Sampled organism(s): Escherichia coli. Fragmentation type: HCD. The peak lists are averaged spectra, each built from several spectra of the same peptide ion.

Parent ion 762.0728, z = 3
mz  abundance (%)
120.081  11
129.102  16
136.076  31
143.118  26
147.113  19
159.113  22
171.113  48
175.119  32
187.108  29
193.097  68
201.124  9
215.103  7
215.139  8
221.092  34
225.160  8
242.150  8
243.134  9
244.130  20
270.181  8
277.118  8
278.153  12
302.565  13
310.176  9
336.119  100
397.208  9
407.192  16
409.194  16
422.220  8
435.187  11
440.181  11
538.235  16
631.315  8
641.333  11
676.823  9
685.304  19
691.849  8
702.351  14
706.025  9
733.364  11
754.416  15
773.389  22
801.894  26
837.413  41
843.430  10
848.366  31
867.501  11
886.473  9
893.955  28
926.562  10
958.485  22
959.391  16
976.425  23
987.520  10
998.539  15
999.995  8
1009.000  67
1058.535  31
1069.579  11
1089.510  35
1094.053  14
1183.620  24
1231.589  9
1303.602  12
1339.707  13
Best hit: VAGTTGSGKSVGVNAMILSMLYK, 0.99
Chemical formula: C99H170N26O31S2 | Theoretical neutral mass: 2283.1967 Da | Stretches of unproven order: V1-A2, G3-V11, G12-V13, S19-L21
Assignments:
- y1-H2O, 129.10
- imm Y, 136.08
- a2, 143.12
- y1, 147.11
- b2, 171.11
- y2, 310.18
- y5, 641.33
- y6, 754.42
- y7, 867.50
- y8, 998.54
- y9, 1069.58
- y10, 1183.62
- y12, 1339.71